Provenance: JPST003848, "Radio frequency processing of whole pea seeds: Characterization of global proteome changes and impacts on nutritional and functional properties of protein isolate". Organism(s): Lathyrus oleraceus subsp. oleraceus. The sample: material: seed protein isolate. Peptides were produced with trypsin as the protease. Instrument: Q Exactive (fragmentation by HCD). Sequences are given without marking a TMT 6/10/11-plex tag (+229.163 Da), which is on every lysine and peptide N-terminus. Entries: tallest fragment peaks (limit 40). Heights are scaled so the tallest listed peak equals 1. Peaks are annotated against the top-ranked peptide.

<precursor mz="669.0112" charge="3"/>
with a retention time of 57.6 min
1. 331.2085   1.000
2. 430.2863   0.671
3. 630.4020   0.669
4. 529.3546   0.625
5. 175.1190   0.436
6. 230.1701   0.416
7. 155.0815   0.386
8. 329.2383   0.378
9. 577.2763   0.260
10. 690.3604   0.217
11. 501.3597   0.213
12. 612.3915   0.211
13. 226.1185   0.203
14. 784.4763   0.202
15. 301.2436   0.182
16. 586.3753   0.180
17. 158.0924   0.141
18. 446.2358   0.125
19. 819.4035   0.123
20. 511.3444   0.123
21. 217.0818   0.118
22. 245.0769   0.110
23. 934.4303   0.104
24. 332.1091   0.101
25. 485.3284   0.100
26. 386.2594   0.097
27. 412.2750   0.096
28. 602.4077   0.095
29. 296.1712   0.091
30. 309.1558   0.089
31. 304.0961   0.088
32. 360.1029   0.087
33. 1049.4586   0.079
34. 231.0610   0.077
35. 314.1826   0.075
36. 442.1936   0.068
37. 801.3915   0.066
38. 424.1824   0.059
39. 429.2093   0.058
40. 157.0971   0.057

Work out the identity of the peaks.
  331.21 y(3)
  430.29 b(2)
  630.40 b(4)
  529.35 b(3)
  175.12 y(1)
  230.17 intact tag
  155.08 PG internal
  329.24 b(1)
  577.28 y(5)
  690.36 y(6)
  501.36 a(3)
  612.39 b(4)-H2O
  226.12 PGA internal
  784.48 b(6)
  301.24 a(1)
  158.09 y(1)-NH3
  446.24 y(4)
  819.40 y(7)
  511.34 b(3)-H2O
  217.08 TD internal
  245.08 DQ[Deamidated] internal
  934.43 y(8)
  332.11 TDD internal
  412.28 b(2)-H2O
  602.41 a(4)
  304.10 MDG internal
  360.10 DDQ[Deamidated] internal
  1049.46 y(9)
  231.06 DD internal
  314.18 y(3)-NH3
  442.19 PGATD internal
  801.39 y(7)-H2O
  429.21 y(4)-NH3
  157.10 GV internal

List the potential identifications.
  VTVTPGATDDQ[Deamidated]IMDGVR - 0.99

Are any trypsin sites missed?
No missed cleavages.